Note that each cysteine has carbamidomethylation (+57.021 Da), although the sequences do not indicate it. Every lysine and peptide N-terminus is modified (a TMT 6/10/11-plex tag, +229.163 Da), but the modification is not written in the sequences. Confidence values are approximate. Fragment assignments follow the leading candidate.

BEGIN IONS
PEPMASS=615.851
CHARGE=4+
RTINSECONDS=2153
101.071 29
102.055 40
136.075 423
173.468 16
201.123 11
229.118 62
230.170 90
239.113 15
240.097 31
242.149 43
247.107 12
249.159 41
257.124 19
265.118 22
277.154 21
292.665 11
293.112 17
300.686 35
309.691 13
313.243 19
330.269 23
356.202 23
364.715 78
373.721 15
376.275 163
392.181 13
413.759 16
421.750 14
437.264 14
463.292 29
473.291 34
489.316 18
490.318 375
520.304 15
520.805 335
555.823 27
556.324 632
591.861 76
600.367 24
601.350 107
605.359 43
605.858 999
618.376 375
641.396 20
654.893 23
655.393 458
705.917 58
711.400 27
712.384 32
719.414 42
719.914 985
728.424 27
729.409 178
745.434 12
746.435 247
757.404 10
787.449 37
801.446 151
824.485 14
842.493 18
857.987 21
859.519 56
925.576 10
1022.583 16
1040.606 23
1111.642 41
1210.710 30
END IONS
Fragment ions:
- 376.28: y1 +K
- 490.32: y2 +N
- 618.38: y3 +Q
- 309.69: y3 2+
- 746.44: y4 +Q
- 373.72: y4 2+
- 859.52: y5 +L
- 1022.58: y6 +Y
- 413.76: b6 2+
- 925.58: b7 +V
- 463.29: b7 2+
- 1040.61: b8 +D
- 520.81: b8 2+
- 1111.64: b9 +A
- 556.32: b9 2+
- 1210.71: b10 +V
- 605.86: b10 2+
- 655.39: b11 2+ +V
- 719.91: b12 2+ +E
- 801.45: b13 2+ +Y
- 857.99: b14 2+ +L
- 473.29: y2-NH3
- 600.37: y3-H2O
- 601.35: y3-NH3
- 728.42: y4-H2O
- 729.41: y4-NH3
- 842.49: y5-NH3
- 421.75: y5-NH3 2+
- 711.40: b12-NH3 2+
- 201.12: internal-VE-CO
- 229.12: internal-VE
- 242.15: internal-IQ
- 249.16: internal-YL-CO
- 257.12: internal-QQ
- 265.12: internal-EY-CO
- 277.15: internal-YL
- 293.11: internal-EY
- 392.18: internal-VEY
- 101.07: imm(Q)
- 102.06: imm(E)
- 136.08: imm(Y)
- 230.17: intact tag
Sequence: RGIQAAVDAVVEYLQQNK
Chance of being right: 0.99
Chemical formula: C103[13C]8H184N28[15N]2O32; Monoisotopic mass: 2459.3902 Da; Backbone bonds with an ion: 12 of 17; Organism: Chaetomium thermophilum; Residues the ladder does not order: R1-A6

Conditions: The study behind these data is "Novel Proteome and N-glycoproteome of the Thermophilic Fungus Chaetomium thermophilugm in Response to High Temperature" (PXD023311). The origin of the sample is Thermochaetoides thermophila. Sample conditions: strain: CGMCC 3.17990; material: mycelium; medium: CCM medium; time: 3 days growth; temperature: 30, 50 and 55 °C mixed in one TMT set; fraction: 14. Cleavage enzyme: trypsin. These are HCD spectra acquired on Q Exactive Plus.